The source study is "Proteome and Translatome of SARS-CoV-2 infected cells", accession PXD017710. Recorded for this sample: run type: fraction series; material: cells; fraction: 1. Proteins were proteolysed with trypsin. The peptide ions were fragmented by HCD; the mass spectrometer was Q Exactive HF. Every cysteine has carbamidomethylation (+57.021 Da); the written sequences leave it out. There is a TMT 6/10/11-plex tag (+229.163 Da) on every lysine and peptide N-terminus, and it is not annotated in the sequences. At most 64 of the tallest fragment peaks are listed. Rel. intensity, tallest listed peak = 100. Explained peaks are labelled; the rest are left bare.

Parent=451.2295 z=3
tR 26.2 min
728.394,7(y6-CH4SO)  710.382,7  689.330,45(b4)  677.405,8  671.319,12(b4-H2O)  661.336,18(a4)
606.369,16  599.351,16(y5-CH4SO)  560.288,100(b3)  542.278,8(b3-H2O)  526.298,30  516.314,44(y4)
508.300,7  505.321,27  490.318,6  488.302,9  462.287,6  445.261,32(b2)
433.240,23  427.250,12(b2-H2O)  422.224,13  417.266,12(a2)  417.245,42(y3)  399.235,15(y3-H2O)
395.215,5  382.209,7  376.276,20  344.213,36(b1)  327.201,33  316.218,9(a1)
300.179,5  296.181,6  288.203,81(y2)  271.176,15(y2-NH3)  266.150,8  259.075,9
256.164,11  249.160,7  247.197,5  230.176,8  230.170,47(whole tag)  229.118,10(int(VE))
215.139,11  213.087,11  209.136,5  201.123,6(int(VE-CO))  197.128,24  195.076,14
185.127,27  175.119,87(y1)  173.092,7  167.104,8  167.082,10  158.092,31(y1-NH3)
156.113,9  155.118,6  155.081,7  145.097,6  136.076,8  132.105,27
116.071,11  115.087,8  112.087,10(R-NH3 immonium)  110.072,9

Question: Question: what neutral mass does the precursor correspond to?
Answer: 1350.667 Da, where the mass equals 3 times (m/z − 1.00728).

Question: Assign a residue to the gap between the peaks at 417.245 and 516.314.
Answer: The residue mass of valine (V) is 99.068, which matches the gap of 99.069.

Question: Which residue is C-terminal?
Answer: Residue: arginine (R).

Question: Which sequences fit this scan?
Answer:
  NTDEM[Oxidation]VELR: secure

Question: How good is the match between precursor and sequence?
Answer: The calculated value is m/z 451.2290, and the resulting error is +1.1 ppm.